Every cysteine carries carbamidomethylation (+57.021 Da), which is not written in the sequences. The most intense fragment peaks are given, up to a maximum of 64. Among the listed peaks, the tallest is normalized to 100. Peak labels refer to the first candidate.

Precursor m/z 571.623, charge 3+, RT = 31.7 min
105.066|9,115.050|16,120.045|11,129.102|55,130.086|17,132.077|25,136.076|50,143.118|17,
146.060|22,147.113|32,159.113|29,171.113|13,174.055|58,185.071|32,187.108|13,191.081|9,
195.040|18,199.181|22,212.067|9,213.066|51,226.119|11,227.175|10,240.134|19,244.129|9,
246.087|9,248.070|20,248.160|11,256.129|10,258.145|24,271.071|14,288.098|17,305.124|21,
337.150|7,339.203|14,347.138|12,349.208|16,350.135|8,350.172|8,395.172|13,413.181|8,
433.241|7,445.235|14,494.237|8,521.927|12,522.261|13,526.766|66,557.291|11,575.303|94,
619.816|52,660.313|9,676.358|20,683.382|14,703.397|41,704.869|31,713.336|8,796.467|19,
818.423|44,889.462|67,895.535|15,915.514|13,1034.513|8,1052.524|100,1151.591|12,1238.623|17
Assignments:
147.113  y1+
248.160  y2+
349.208  y3+
575.303  y5+
703.397  y6+
818.423  y7+
889.462  y8+
445.235  y8++
1052.524  y9+
526.766  y9++
1151.591  y10+
1238.623  y11+
619.816  y11++
676.358  y12++
704.869  y13++
305.124  b2+
129.102  y1-H2O+
130.086  y1-NH3+
557.291  y5-H2O+
1034.513  y9-H2O+
288.098  b2-NH3+
143.118  int GL-CO
159.113  int SV-CO
171.113  int GL
187.108  int SV
240.134  int GLS-H2O
244.129  int DK
258.145  int GLS
350.135  int YAD
350.172  int SVY
136.076  Y immonium
Putative IDs:
- NW[+3.9949]GLSVYADKPETTK (strong)
Modified residues: oxidation to kynurenine on W2
Calculated mass: 1711.8417 Da
From protein: Alpha-1-acid glycoprotein 1 (ORM1, P02763)
Measured neutral mass: 1711.847 Da
Order not shown by the fragments: N1-W2, P11-E12

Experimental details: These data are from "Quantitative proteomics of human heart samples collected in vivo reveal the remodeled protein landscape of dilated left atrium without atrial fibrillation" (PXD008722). Source species: Homo sapiens. Conditions of this sample: material: right atrium biopsy; clinical group: mitral valve regurgitation; fraction: 7. The protein sample was treated with trypsin for digestion. Run on Q Exactive, fragmented with HCD.